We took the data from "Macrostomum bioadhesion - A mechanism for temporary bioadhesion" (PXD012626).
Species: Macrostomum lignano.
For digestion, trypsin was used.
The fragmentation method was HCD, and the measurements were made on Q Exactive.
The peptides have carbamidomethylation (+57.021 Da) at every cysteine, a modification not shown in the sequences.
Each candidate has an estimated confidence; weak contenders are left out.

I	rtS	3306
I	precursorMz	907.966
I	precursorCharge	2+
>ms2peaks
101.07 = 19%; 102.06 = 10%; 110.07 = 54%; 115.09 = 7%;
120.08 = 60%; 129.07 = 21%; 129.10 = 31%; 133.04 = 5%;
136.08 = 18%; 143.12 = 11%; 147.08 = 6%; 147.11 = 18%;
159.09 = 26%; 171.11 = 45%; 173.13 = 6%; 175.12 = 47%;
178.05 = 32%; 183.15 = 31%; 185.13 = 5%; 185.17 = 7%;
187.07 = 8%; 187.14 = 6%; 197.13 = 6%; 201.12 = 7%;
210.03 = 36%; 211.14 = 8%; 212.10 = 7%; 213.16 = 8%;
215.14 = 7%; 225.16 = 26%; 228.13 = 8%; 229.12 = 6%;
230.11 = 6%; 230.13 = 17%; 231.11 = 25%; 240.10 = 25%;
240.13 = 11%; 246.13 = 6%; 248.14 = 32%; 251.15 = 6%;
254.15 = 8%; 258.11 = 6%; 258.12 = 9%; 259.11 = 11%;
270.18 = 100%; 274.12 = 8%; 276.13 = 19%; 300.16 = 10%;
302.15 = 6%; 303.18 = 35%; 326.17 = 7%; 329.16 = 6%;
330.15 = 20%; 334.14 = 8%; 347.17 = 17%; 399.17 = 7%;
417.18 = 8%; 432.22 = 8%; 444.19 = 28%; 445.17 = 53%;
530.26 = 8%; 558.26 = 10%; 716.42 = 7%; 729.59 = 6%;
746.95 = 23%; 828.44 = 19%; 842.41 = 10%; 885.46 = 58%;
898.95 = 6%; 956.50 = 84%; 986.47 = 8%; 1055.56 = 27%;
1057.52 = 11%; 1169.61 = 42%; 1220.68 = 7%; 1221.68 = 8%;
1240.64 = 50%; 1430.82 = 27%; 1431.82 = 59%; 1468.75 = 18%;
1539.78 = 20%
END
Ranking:
1) QFADLANVAGPWIEQR (0.99)
Molecular formula: C82H123N23O24; Bonds covered: 11 of 15; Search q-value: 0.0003; Measured neutral mass: 1813.917 Da; Order taken from the database: Q1-F2, D4-L5, P11-I13
Annotation: 175.12 is y1, 303.18 is y2, 432.22 is y3, 828.44 is y6, 885.46 is y7, 956.50 is y8, 1055.56 is y9, 1169.61 is y10, 1240.64 is y11, 1468.75 is y13, 1539.78 is y14, 276.13 is b2, 347.17 is b3, 258.12 is b2-H2O, 259.11 is b2-NH3, 329.16 is b3-H2O, 330.15 is b3-NH3, 444.19 is b4-H2O, 445.17 is b4-NH3, 558.26 is b5-NH3, 842.41 is b8-NH3, 101.07 is a1, 248.14 is a2, 898.95 is prec-H2O^2, 129.07 is int. AG, 143.12 is int. VA-CO, 171.11 is int. VA, 185.13 is int. LA, 187.07 is int. AD, 201.12 is int. DL-CO, 228.13 is int. VAG, 229.12 is int. DL, 230.11 is int. EQ-CO, 240.10 is int. EQ-H2O, 258.11 is int. EQ, 300.16 is int. ADL, 334.14 is int. FAD, 102.06 is Imm-E, 120.08 is Imm-F, 159.09 is Imm-W